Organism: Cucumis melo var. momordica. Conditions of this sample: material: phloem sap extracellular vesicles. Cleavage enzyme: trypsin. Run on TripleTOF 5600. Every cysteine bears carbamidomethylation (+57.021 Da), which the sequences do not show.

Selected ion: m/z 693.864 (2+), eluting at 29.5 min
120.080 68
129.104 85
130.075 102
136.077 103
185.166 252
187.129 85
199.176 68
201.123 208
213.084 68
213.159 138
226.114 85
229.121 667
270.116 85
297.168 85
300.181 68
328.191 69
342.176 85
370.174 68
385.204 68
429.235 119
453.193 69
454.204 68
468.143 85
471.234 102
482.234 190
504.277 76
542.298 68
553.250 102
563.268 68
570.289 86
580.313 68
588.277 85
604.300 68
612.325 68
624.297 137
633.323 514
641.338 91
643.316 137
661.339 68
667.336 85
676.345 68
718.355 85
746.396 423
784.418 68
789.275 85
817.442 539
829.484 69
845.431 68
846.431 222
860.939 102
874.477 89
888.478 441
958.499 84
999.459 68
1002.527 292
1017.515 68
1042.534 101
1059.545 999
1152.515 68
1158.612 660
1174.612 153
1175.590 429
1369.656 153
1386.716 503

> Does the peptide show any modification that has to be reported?
None.

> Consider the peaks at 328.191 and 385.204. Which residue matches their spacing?
The residue mass of glycine (G) is 57.021, which matches the gap of 57.013.

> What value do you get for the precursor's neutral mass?
1385.713 Da; that is (m/z − 1.00728) times 2.

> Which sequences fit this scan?
VEVGNAAIESLER
Reliability: 99%

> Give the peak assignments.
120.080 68 unknown
129.104 85 unknown
130.075 102 unknown
136.077 103 unknown
185.166 252 unknown
187.129 85 unknown
199.176 68 unknown
201.123 208 a2
213.084 68 unknown
213.159 138 unknown
226.114 85 unknown
229.121 667 b2
270.116 85 unknown
297.168 85 unknown
300.181 68 unknown
328.191 69 b3
342.176 85 VGNA internal
370.174 68 unknown
385.204 68 b4
429.235 119 unknown
453.193 69 unknown
454.204 68 unknown
468.143 85 unknown
471.234 102 unknown
482.234 190 b5-NH3
504.277 76 y4
542.298 68 a6
553.250 102 unknown
563.268 68 unknown
570.289 86 b6
580.313 68 unknown
588.277 85 unknown
604.300 68 unknown
612.325 68 unknown
624.297 137 b7-NH3
633.323 514 y5
641.338 91 b7
643.316 137 unknown
661.339 68 unknown
667.336 85 unknown
676.345 68 unknown
718.355 85 unknown
746.396 423 y6
784.418 68 unknown
789.275 85 unknown
817.442 539 y7
829.484 69 unknown
845.431 68 unknown
846.431 222 unknown
860.939 102 unknown
874.477 89 unknown
888.478 441 y8
958.499 84 unknown
999.459 68 unknown
1002.527 292 y9
1017.515 68 unknown
1042.534 101 y10-NH3
1059.545 999 y10
1152.515 68 unknown
1158.612 660 y11
1174.612 153 unknown
1175.590 429 unknown
1369.656 153 unknown
1386.716 503 parent

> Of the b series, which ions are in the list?
b2, b3, b4, b6 and b7.

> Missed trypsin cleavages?
Count: 0.

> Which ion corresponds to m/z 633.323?
The ion y5 accounts for m/z 633.323: the last 5 residues (ESLER), charge 1+.